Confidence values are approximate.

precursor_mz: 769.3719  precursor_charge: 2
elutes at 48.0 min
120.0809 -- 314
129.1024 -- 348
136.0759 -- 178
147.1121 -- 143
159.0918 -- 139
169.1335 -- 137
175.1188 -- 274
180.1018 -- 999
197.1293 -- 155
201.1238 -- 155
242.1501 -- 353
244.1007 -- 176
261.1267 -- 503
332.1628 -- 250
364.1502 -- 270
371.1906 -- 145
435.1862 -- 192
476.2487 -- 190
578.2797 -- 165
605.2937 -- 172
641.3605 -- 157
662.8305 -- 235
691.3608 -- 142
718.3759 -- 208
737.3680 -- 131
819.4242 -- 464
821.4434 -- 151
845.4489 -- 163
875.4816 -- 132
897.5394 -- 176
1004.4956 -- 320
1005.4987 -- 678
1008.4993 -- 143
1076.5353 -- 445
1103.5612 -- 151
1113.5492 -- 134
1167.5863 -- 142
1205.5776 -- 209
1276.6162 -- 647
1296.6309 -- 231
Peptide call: LM[Oxidation]AEAWTLEATER picked at isotope +1
Certainty: 90%
PTMs: oxidation on M2 | Elemental formula: C66H105N17O23S | Calculated monoisotopic mass: 1535.7290 Da | Intensity explained: 42% | Backbone bonds with an ion: 9 of 12 | Precursor neutral mass: 1536.729 Da (M+1 peak) | Stretches of unproven order: L1-M2, A10-E12
Fragment ions:
- imm. W, 159.0918
- y_1, 175.1188
- b_2-CH4SO, 197.1293
- b_2, 261.1267
- b_3, 332.1628
- y_4, 476.2487
- y_5, 605.2937
- y_6, 718.3759
- y_7, 819.4242
- y_8, 1005.4987
- y_9, 1076.5353
- y_10, 1205.5776
- y_11, 1276.6162

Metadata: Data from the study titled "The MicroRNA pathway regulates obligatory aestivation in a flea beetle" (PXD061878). Source organism: Psylliodes chrysocephalus. The study asks whether the microRNA pathway regulates obligatory summer dormancy (aestivation) in the cabbage stem flea beetle. Female adults fed dsRNA against Dicer-1 and Drosha, or control dsRNA against GFP, were sampled before aestivation (5 days) and during aestivation (15 days), with controls also at 30 days. Whole-body proteomes were compared by label-free quantification. Sample details: material: whole body, adult females (pool of 4). enzyme=trypsin. Instrument = Q Exactive; fragmentation = HCD.